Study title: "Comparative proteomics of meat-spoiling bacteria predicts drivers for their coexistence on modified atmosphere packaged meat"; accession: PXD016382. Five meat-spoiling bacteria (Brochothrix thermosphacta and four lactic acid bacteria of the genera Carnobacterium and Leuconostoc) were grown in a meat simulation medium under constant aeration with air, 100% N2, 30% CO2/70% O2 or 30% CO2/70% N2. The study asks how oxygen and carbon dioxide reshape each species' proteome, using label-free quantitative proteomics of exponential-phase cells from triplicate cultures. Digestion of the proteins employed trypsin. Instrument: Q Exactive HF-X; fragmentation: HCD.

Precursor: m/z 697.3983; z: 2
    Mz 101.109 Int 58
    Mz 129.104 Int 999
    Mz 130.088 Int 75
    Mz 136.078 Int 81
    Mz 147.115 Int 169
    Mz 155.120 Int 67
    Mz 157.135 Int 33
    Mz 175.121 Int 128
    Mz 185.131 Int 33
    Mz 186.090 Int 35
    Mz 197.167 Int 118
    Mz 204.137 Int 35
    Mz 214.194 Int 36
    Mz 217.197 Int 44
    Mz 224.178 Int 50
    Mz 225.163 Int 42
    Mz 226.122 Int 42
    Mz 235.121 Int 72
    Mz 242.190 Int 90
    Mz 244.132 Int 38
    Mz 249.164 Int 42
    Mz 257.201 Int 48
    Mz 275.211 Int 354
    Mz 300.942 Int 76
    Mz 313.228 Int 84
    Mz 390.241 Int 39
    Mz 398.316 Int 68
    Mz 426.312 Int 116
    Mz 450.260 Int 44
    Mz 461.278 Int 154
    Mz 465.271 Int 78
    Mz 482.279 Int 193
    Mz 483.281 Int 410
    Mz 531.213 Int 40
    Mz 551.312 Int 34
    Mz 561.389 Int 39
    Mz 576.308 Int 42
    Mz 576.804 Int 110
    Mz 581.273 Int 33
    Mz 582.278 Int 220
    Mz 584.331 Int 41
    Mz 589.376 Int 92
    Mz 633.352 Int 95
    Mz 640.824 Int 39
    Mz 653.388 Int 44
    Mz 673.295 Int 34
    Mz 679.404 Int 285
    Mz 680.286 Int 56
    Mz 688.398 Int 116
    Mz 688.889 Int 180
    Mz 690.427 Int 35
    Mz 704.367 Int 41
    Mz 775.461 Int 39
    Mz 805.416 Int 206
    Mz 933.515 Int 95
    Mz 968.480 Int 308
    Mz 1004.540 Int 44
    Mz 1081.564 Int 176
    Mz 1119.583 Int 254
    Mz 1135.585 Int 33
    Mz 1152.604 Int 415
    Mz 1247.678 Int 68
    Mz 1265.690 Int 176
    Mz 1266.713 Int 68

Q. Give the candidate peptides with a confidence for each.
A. KLALYTQDADKK
Conf.: 0.99
Close rivals: none close

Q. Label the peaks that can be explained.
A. y1 = 147.115, y2 = 275.211, y3 = 390.241, y4 = 461.278, y5 = 576.308, y6 = 704.367, y7 = 805.416, y8 = 968.480, y9 = 1081.564, y10 = 1152.604, y10 2+ = 576.804, y11 = 1265.690, y11 2+ = 633.352, b2 = 242.190, b3 = 313.228, b4 = 426.312, b5 = 589.376, b6 = 690.427, b8 = 933.515, b10 = 1119.583, b11 = 1247.678, y1-H2O = 129.104, y1-NH3 = 130.088, y2-H2O = 257.201, y10-NH3 = 1135.585, b2-H2O = 224.178, b2-NH3 = 225.163, a1 = 101.109, a2 = 214.194, a4 = 398.316, prec-H2O 2+ = 688.398, prec-NH3 2+ = 688.889, int(LA-CO) = 157.135, int(LA) = 185.131, int(DK) = 244.132, immonium Y = 136.078

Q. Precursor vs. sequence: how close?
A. From the calculated m/z, 697.3879, an error of +14.9 ppm follows.

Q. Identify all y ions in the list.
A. y1, y2, y3, y4, y5, y6, y7, y8, y9, y10 and y11.

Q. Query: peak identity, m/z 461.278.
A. At m/z 461.278 the ion is y4, which denotes the last 4 residues (ADKK), charge 1+.

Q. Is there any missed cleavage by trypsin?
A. 2, after K1 and K11.